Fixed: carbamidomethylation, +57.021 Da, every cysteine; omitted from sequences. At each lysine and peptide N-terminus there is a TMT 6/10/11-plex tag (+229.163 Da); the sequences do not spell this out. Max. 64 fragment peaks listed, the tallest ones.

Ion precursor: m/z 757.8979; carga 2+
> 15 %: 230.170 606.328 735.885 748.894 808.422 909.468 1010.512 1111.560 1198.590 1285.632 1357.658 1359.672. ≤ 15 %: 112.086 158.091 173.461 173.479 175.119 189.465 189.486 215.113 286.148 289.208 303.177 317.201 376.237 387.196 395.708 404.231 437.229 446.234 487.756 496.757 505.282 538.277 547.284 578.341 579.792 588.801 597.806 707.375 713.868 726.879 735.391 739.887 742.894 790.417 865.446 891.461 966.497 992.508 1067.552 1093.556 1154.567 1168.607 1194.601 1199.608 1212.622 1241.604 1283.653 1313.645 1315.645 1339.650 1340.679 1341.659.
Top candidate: SSTTTTTTTTAGR
Probability correct: 0.99
Chemical formula: C57[13C]4H108N17[15N]O26 | Precursor mass error: +1.7 ppm | Intensity explained: 49% | Bonds covered: 12 of 12 | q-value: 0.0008 | From protein: Uncharacterized protein (CHLRE_17g712900v5, A8JDF0) | Location: 38-50 | Species: Chlamydomonas reinhardtii | Precursor neutral mass: 1513.781 Da
Peak identities:
- Imm-R-NH3, 112.086
- y1-NH3+, 158.091
- y1+, 175.119
- y2-NH3+, 215.113
- intact tag, 230.170
- y3-NH3+, 286.148
- a1+, 289.208
- y3+, 303.177
- b1+, 317.201
- a2+, 376.237
- y4-NH3+, 387.196
- y8-H2O++, 395.708
- b2+, 404.231
- y9-H2O++, 446.234
- y10-H2O++, 496.757
- b3+, 505.282
- y11-H2O++, 547.284
- b4+, 606.328
- b5+, 707.375
- precursor-H2O++, 748.894
- b6-H2O+, 790.417
- b6+, 808.422
- b7-H2O+, 891.461
- b7+, 909.468
- b8-H2O+, 992.508
- b8+, 1010.512
- b9-H2O+, 1093.556
- b9+, 1111.560
- b10-H2O+, 1194.601
- y12+, 1198.590
- b10+, 1212.622
- b11+, 1283.653
- b12+, 1340.679

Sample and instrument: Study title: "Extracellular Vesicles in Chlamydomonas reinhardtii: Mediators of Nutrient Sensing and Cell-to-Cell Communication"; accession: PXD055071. Biological source: Chlamydomonas reinhardtii. Recorded for this sample: material: extracellular vesicles from culture medium. Protease for the digest: trypsin. Instrument: Orbitrap Fusion, HCD.